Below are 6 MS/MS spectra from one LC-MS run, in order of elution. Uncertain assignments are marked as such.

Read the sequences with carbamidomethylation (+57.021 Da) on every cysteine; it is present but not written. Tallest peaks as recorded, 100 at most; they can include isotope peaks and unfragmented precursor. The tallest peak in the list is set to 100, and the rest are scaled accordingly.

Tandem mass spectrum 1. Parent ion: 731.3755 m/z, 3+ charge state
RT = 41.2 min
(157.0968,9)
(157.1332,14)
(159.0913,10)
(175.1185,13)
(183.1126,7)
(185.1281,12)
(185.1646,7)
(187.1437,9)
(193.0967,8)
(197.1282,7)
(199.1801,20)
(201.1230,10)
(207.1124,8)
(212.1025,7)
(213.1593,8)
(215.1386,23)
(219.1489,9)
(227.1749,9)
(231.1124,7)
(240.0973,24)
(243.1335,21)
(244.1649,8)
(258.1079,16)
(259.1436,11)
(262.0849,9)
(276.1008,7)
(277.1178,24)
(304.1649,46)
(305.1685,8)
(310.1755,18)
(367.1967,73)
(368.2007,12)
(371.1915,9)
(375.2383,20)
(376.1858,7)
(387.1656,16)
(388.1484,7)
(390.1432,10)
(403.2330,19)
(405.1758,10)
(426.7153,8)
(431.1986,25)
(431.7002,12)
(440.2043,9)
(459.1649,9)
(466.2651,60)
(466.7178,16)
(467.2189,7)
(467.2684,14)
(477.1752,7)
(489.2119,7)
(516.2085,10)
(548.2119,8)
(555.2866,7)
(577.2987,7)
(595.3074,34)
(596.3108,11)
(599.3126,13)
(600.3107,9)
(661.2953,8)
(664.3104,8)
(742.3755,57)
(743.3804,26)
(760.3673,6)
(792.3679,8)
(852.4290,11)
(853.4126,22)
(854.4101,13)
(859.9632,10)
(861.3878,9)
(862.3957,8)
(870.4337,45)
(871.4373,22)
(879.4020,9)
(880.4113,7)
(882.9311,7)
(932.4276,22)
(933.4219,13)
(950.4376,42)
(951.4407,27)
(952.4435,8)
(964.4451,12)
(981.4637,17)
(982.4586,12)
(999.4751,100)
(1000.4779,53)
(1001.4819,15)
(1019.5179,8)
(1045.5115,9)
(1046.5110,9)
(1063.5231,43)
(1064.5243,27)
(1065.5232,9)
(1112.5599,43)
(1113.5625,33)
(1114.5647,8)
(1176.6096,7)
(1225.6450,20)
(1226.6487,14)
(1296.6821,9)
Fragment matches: y2+ at 310.18, y3+ at 367.20, y4+ at 466.27, y5+ at 595.31, y6+ at 742.38, y7+ at 870.43, y8+ at 999.48, y9+ at 1112.56, y10+ at 1225.65, y19++ at 1045.51, b2+ at 157.10, b3+ at 304.16, b4+ at 403.23, b10+ at 964.45, y5-H2O+ at 577.30, y7-H2O+ at 852.43, y7-NH3+ at 853.41, y7-H2O++ at 426.72, y8-H2O+ at 981.46, a4+ at 375.24, int TL-CO at 187.14, int TL-H2O at 197.13, int LI-CO at 199.18, int TL at 215.14, int LI at 227.17, int EQ-H2O at 240.10, int IE at 243.13, int EQ at 258.11, int FE at 277.12, int IEQ at 371.19, int FEV at 376.19, int EQF-H2O at 387.17, int EQF at 405.18, b3+ 13C at 305.17, y3+ 13C at 368.20, y4+ 13C at 467.27, y5+ 13C at 596.31, y6+ 13C at 743.38, y7-NH3+ 13C at 854.41, y7+ 13C at 871.44, y8-H2O+ 13C at 982.46, y8+ 13C at 1000.48, y8+ 13C2 at 1001.48, y9+ 13C at 1113.56, y9+ 13C2 at 1114.56, y10+ 13C at 1226.65
Candidate: VGFVGGMQSTLIEQFEVGYK at M+3 (confident)
Mods: none; Chemical formula: C100H153N23O30S; Backbone bonds with an ion: 13 of 19; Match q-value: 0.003; Organism: Coprothermobacter proteolyticus

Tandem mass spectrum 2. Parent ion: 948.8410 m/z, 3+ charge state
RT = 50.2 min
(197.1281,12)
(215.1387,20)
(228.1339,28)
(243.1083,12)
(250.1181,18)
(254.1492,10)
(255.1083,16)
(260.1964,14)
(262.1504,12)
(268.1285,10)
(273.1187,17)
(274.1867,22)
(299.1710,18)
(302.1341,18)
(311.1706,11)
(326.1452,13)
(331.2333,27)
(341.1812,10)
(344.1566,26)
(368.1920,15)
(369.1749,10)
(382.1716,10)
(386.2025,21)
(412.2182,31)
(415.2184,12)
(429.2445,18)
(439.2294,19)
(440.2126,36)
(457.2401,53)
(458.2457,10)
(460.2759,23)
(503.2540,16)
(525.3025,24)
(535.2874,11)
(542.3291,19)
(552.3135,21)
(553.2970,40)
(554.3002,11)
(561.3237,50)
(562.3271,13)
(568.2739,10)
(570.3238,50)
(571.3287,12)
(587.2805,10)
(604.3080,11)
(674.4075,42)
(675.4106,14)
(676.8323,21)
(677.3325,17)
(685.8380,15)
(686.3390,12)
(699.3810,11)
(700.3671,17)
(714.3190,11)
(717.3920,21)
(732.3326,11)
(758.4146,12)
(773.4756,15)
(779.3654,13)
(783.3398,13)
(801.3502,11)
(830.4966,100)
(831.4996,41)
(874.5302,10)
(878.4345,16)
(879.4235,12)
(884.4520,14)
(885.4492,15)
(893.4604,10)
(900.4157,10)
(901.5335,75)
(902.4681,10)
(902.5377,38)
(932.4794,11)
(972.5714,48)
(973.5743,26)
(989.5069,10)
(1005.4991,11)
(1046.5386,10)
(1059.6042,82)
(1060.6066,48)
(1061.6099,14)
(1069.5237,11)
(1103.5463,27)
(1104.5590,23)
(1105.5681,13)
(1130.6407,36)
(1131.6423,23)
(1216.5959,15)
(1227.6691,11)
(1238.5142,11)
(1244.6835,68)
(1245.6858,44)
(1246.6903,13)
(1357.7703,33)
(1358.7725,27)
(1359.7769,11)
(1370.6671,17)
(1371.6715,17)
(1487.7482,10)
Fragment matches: y2+ at 260.20, y3+ at 331.23, y4+ at 460.28, y5+ at 561.32, y6+ at 674.41, y7+ at 773.48, y8+ at 830.50, y9+ at 901.53, y10+ at 972.57, y11+ at 1059.60, y12+ at 1130.64, y13+ at 1244.68, y14+ at 1357.77, b9-NH3+ at 884.45, b15-NH3+ at 1370.67, int AGV at 228.13, int GQS-H2O at 255.11, int GQS at 273.12, int INA at 299.17, int TEA at 302.13, int NASA at 344.16, int INAS at 386.20, int ITEA at 415.22, y5+ 13C at 562.33, y6+ 13C at 675.41, y8+ 13C at 831.50, b9-NH3+ 13C at 885.45, y9+ 13C at 902.54, y10+ 13C at 973.57, y11+ 13C at 1060.61, y11+ 13C2 at 1061.61, y12+ 13C at 1131.64, y13+ 13C at 1245.69, y13+ 13C2 at 1246.69, y14+ 13C at 1358.77, y14+ 13C2 at 1359.78, b15-NH3+ 13C at 1371.67
Candidate: LVGN[+0.9840]AIFGQSGGPTSVINASAAGVITEALK at M+1 (leaning); alternatively LVGNAIFGQ[+0.9840]SGGPTSVINASAAGVITEALK at M+1 (doubtful)
Organism: Thermoclostridium stercorarium

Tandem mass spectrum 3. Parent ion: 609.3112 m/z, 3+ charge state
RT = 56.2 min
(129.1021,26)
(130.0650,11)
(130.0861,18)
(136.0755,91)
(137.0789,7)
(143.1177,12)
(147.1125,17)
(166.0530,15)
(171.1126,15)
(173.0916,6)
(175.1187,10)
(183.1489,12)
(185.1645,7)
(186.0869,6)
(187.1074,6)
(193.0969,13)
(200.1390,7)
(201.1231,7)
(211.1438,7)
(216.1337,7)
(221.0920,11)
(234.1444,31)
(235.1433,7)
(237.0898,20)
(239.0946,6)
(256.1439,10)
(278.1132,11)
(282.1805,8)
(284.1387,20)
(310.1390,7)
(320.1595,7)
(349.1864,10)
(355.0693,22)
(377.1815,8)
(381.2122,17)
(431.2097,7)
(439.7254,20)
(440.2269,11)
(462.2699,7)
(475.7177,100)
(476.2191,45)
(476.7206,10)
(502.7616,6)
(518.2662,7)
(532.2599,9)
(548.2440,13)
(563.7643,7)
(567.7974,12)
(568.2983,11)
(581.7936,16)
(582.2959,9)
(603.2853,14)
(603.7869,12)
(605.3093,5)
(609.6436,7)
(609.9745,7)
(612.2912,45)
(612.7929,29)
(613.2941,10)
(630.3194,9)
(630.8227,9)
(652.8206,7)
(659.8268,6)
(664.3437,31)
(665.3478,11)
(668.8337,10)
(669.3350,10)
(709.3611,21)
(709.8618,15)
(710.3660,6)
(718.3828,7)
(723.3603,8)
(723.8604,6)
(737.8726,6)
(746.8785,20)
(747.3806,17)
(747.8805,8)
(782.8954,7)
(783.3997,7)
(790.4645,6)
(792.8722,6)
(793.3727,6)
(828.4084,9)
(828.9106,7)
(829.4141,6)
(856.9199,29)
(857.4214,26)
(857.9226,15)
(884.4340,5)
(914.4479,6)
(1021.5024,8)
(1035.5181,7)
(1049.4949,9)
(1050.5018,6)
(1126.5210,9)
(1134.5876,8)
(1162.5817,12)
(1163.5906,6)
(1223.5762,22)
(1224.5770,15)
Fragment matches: y1+ at 147.11, y2+ at 234.14, y3+ at 381.21, y5+ at 664.34, y9+ at 1126.52, y9++ at 563.76, y10+ at 1223.58, y10++ at 612.29, y11++ at 668.83, y13++ at 746.88, y14++ at 828.41, y15++ at 856.92, b2+ at 171.11, b11+ at 1162.58, y1-H2O+ at 129.10, y1-NH3+ at 130.09, y2-H2O+ at 216.13, y10-H2O++ at 603.29, y11-H2O++ at 659.83, y12-H2O++ at 709.36, y13-H2O++ at 737.87, a2+ at 143.12, a11+ at 1134.59, int LP-CO at 183.15, int GY-CO at 193.10, int LP at 211.14, int GY at 221.09, int PW-CO at 256.14, int GYG at 278.11, int PW at 284.14, int YGV at 320.16, int GYGV at 377.18, int PWF at 431.21, Imm-Y at 136.08, Imm-Y 13C at 137.08, y10-H2O++ 13C at 603.79, y10++ 13C at 612.79, y10++ 13C2 at 613.29, y5+ 13C at 665.35, y11++ 13C at 669.34, y12-H2O++ 13C at 709.86, y12-H2O++ 13C2 at 710.37, y13++ 13C at 747.38, y13++ 13C2 at 747.88, y14++ 13C at 828.91, y14++ 13C2 at 829.41, y15++ 13C at 857.42, y15++ 13C2 at 857.92, b11+ 13C at 1163.59, y10+ 13C at 1224.58
Candidate: LGYGVLPPDLVPWFSK + a calcium ion in place of two protons (+37.947 Da) (site open) (fairly confident)
Organism: Coprothermobacter proteolyticus

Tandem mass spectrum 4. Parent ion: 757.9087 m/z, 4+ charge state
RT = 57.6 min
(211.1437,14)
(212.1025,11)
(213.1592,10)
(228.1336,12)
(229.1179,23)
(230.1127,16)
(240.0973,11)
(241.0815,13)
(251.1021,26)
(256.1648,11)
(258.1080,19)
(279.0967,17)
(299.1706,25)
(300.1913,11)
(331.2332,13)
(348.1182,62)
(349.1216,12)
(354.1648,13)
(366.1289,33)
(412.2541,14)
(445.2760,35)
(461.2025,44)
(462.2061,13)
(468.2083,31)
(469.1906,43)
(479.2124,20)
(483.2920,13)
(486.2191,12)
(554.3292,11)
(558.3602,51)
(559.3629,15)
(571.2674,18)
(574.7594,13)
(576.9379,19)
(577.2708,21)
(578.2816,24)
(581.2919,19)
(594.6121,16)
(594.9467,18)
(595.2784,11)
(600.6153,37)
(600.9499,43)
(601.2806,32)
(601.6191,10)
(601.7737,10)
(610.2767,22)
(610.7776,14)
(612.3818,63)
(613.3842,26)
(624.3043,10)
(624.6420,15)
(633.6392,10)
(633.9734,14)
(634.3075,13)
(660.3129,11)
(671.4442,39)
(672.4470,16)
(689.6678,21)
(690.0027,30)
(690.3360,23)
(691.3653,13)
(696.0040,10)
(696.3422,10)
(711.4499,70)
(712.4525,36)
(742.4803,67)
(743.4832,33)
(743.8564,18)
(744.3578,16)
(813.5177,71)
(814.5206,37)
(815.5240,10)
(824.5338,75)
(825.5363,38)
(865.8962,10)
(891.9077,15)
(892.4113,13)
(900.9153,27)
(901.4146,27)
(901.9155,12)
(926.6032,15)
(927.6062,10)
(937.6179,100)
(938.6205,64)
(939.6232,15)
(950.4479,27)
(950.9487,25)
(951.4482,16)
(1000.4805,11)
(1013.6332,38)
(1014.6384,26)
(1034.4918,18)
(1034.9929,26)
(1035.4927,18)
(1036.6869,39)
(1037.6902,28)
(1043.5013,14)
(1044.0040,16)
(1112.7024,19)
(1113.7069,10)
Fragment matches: y3+ at 331.23, y4+ at 445.28, y5+ at 558.36, y6+ at 671.44, y7+ at 742.48, y8+ at 813.52, y9+ at 926.60, b2+ at 258.11, b4+ at 486.22, b2-H2O+ at 240.10, b2-NH3+ at 241.08, b3-NH3+ at 354.16, b4-H2O+ at 468.21, b4-NH3+ at 469.19, b5-H2O+ at 581.29, a2+ at 230.11, int LAA at 256.16, int INA at 299.17, int AIIN at 412.25, y5+ 13C at 559.36, y6+ 13C at 672.45, y7+ 13C at 743.48, y8+ 13C at 814.52, y8+ 13C2 at 815.52, y9+ 13C at 927.61
Candidate: QELDIPVFHDDQ[+0.9840]HGTAVVVLAAIINALK at M+1 (tentative); alternatively QELDIPVFHDDQHGTAVVVLAAIINALK at M+2 (doubtful)
Organism: Tepidanaerobacter acetatoxydans

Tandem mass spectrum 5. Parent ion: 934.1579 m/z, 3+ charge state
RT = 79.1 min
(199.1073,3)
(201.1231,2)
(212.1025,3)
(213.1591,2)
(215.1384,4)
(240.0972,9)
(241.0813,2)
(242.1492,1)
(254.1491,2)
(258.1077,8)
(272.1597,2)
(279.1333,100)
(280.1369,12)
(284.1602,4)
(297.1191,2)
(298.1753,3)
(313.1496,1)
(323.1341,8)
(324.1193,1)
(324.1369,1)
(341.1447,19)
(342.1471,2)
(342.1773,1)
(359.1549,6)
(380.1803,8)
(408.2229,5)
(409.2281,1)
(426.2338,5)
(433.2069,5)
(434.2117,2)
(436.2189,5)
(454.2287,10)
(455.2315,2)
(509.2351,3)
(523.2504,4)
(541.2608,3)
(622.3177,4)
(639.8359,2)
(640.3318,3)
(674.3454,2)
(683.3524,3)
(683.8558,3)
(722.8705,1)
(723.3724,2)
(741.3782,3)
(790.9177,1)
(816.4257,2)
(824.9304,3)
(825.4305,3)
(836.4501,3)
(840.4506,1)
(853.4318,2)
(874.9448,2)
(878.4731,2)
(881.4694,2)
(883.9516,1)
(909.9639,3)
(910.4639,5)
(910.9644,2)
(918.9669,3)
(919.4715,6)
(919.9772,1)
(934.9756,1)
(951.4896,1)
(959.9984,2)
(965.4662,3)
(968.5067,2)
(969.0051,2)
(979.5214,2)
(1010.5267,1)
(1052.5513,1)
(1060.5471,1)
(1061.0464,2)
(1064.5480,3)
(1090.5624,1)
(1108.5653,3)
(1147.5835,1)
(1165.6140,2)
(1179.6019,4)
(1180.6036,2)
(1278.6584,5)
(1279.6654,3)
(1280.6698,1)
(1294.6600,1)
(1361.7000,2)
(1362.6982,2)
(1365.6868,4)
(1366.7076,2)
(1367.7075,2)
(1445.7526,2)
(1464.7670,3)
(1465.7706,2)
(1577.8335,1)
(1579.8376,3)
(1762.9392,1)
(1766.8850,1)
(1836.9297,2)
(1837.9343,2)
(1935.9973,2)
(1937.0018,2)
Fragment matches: y12+ at 1278.66, y12++ at 639.84, y14+ at 1464.77, y15+ at 1577.83, b2+ at 213.16, b16++ at 874.94, b18++ at 960.00, y11-H2O+ at 1147.58, b5-H2O+ at 454.23, b18-NH3++ at 951.49, b5-H2O+ 13C at 455.23, y12++ 13C at 640.33, y12+ 13C at 1279.67, y12+ 13C2 at 1280.67, y14+ 13C at 1465.77
Candidate: IVSGDGFFQRDLSVLNIGNVYAGETK at M+1 (tentative)

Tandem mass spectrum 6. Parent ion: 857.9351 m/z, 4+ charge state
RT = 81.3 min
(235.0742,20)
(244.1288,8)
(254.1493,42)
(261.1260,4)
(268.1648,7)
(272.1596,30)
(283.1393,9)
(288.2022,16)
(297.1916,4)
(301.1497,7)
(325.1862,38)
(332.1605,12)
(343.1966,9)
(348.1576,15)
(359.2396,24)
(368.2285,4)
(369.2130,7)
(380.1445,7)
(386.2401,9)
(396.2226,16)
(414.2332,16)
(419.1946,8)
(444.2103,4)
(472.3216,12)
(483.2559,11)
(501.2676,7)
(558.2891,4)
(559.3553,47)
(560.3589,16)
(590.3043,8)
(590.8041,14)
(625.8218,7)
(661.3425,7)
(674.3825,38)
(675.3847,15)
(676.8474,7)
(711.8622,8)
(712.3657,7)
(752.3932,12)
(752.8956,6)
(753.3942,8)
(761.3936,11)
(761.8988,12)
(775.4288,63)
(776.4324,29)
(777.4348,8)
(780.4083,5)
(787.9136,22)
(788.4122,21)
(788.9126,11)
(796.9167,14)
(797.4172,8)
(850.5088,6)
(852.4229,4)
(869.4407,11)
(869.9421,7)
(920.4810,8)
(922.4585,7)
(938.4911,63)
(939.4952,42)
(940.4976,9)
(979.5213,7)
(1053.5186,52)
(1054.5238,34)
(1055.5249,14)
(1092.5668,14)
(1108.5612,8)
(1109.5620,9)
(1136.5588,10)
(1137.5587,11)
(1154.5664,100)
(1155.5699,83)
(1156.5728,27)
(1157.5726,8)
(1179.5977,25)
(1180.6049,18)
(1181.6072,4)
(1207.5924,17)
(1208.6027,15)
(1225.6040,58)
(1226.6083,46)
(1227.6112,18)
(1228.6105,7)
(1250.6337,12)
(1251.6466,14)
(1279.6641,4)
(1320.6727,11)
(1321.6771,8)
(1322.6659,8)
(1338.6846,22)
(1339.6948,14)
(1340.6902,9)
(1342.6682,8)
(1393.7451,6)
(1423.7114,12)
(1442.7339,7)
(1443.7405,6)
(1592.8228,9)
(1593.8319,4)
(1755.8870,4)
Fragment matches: y2+ at 288.20, y3+ at 359.24, y4+ at 472.32, y5+ at 559.36, y6+ at 674.38, y7+ at 775.43, y8+ at 938.49, y9+ at 1053.52, y10+ at 1154.57, y11+ at 1225.60, y12+ at 1338.68, b3+ at 272.16, b4+ at 343.20, b5+ at 414.23, b6+ at 501.27, b7+ at 558.29, b14+ at 1279.66, b16++ at 761.39, b17+ at 1592.82, b17++ at 796.92, b18+ at 1755.89, y8-H2O+ at 920.48, y10-H2O+ at 1136.56, y11-H2O+ at 1207.59, y12-H2O+ at 1320.67, b3-H2O+ at 254.15, b4-H2O+ at 325.19, b5-H2O+ at 396.22, b6-H2O+ at 483.26, b16-H2O++ at 752.39, b17-H2O++ at 787.91, b18-H2O++ at 869.44, a5+ at 386.24, int SM[+15.9949] at 235.07, int TAA at 244.13, int M[+15.9949]L at 261.13, int M[+15.9949]LA at 332.16, int SM[+15.9949]L at 348.16, int TDY at 380.14, int SM[+15.9949]LA at 419.19, y5+ 13C at 560.36, y6+ 13C at 675.38, b16-H2O++ 13C at 752.90, b16-H2O++ 13C2 at 753.39, b16++ 13C at 761.90, y7+ 13C at 776.43, y7+ 13C2 at 777.43, b17-H2O++ 13C at 788.41, b17-H2O++ 13C2 at 788.91, b17++ 13C at 797.42, b18-H2O++ 13C at 869.94, y8+ 13C at 939.50, y8+ 13C2 at 940.50, y9+ 13C at 1054.52, y9+ 13C2 at 1055.52, y10-H2O+ 13C at 1137.56, y10+ 13C at 1155.57, y10+ 13C2 at 1156.57, y10+ 13C3 at 1157.57, y11-H2O+ 13C at 1208.60, y11+ 13C at 1226.61, y11+ 13C2 at 1227.61, y11+ 13C3 at 1228.61, y12-H2O+ 13C at 1321.68, y12+ 13C at 1339.69, y12+ 13C2 at 1340.69, b17+ 13C at 1593.83
Candidate: GLTAASGIDALTHALEAYVSM[+15.9949]LATDYTDSLALR at M+2 (confident)
Mods: oxidation on M21; Chemical formula: C149H240N38O52S; Backbone bonds with an ion: 20 of 32; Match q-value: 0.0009; Organism: Acetivibrio thermocellus

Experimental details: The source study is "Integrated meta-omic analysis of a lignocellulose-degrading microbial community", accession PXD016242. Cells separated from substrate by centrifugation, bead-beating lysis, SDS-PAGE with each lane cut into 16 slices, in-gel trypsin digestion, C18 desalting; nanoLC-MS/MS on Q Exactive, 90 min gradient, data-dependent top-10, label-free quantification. Conditions of this sample: organism: SEM1b microbial consortium (Ruminiclostridium thermocellum, Coprothermobacter proteolyticus, Methanothermobacter thermautotrophicus and others); material: cells from culture; medium: spruce cellulose medium; time: 18 h. Digestion: trypsin. The instrument was Q Exactive, and the fragmentation method was HCD.